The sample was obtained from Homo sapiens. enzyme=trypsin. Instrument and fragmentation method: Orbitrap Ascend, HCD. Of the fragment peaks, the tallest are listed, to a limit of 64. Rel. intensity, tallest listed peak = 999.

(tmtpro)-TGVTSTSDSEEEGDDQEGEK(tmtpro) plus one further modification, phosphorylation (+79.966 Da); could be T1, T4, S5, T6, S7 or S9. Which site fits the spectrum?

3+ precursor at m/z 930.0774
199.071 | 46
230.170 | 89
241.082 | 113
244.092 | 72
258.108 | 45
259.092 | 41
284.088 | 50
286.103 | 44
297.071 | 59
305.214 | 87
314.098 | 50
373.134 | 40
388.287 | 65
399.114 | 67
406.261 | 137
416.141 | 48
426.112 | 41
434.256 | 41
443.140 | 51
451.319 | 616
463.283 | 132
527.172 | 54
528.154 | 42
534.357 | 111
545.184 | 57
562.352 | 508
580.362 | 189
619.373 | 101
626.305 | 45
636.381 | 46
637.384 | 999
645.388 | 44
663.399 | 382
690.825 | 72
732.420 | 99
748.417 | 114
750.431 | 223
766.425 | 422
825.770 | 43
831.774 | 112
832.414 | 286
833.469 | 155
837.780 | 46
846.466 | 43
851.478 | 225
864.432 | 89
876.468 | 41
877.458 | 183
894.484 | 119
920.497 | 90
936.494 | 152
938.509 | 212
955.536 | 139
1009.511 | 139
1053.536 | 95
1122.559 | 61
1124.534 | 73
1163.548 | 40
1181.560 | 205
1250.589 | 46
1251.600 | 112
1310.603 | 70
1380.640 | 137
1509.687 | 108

The modified residue is S9: (tmtpro)-TGVTSTSDS(ph)EEEGDDQEGEK(tmtpro). On the basis of b7 at 938.509 and b8 at 1053.536, the site that fits is S9, not S7. There is a fit between b6 at 851.478, b7 at 938.509 and b8 at 1053.536 and S9, and none between b6 at 851.478, b7 at 938.509 and b8 at 1053.536 and T6. It is S9, and not S5, that fits b5 at 750.431, b6 at 851.478 and b7 at 938.509.

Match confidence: almost certain, 99%
Matched peaks: 241.082 [internal EE-H2O]; 244.092 [internal DQ]; 258.108 [internal QE]; 259.092 [internal EE]; 305.214 [whole tag]; 373.134 [internal DQE]; 406.261 [b1]; 416.141 [internal GDDQ]; 451.319 [y1]; 463.283 [b2]; 534.357 [a3]; 562.352 [b3]; 580.362 [y2]; 619.373 [y3-H2O]; 637.384 [y3]; 645.388 [b4-H2O]; 663.399 [b4]; 732.420 [b5-H2O]; 748.417 [y4-H2O]; 750.431 [b5]; 766.425 [y4]; 833.469 [b6-H2O]; 851.478 [b6]; 876.468 [y5-H2O]; 877.458 [y5-NH3]; 894.484 [y5]; 920.497 [b7-H2O]; 938.509 [b7]; 1009.511 [y6]; 1053.536 [b8]; 1122.559 [b9-H3PO4]; 1124.534 [y7]; 1163.548 [y8-H2O]; 1181.560 [y8]; 1251.600 [b10-H3PO4]; 1310.603 [y9]; 1380.640 [b11-H3PO4]; 1509.687 [b12-H3PO4]